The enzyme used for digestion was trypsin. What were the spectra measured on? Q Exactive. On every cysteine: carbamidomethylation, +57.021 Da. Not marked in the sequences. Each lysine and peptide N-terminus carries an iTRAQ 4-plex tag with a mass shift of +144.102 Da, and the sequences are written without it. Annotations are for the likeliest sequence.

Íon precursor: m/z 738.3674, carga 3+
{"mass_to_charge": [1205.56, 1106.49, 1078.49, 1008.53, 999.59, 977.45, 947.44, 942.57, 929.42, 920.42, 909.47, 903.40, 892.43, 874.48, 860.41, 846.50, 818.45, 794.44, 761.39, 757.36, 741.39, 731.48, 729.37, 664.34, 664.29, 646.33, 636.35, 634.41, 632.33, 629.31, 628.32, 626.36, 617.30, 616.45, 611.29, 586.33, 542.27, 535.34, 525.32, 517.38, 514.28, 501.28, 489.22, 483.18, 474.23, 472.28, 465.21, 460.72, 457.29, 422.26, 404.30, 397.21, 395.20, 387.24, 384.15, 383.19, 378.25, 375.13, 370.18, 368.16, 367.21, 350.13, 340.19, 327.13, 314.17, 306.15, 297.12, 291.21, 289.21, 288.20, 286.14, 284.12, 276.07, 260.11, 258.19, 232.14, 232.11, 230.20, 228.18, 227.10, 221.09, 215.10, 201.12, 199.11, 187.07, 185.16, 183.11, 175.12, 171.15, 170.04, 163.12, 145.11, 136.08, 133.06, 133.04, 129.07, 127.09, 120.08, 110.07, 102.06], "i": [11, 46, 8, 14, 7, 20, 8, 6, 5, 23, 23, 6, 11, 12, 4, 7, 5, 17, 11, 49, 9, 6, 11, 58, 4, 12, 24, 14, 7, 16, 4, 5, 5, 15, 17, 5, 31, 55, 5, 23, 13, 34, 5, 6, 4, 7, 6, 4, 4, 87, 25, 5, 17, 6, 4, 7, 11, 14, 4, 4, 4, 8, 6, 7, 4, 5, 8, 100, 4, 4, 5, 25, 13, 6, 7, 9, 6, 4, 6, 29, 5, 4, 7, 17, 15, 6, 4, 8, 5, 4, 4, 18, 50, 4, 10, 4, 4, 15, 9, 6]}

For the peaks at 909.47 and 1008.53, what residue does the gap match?
Between the peaks lies a gap of 99.06, matching valine (V), for which the residue mass is 99.07.

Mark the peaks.
immonium E 102.06, immonium F 120.08, immonium C(cam) 133.04, immonium Y 136.08, whole tag 145.11, int(GE) 187.07, int(VD) 215.10, int(YG) 221.09, int(CV-CO) 232.11, b1 232.14, int(CV) 260.11, int(DC) 276.07, int(GEV) 286.14, y1 291.21, int(VVD) 314.17, int(YGE) 350.13, a2 367.21, int(VDC) 375.13, b2 395.20, y2 422.26, a3 514.28, y3 535.34, b3 542.27, b4-H2O 611.29, b4 629.31, y4 634.41, a5 729.37, b5 757.36, y5 794.44, a6 892.43, b6-NH3 903.40, y6 909.47, b6 920.42, b7 977.45, y7 1008.53, a8 1078.49, b8 1106.49, b9 1205.56

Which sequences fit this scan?
SYFSQYGEVVDCVIMK
Estimated probability: 99%

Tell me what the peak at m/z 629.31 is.
At m/z 629.31 the ion is b4, which denotes the first 4 residues (SYFS), charge 1+.

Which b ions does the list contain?
b1, b2, b3, b4, b5, b6, b7, b8 and b9.

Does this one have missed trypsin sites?
No missed sites.

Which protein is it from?
DAZ-associated protein 1 (Dazap1, Q9JII5), residues 28 to 43.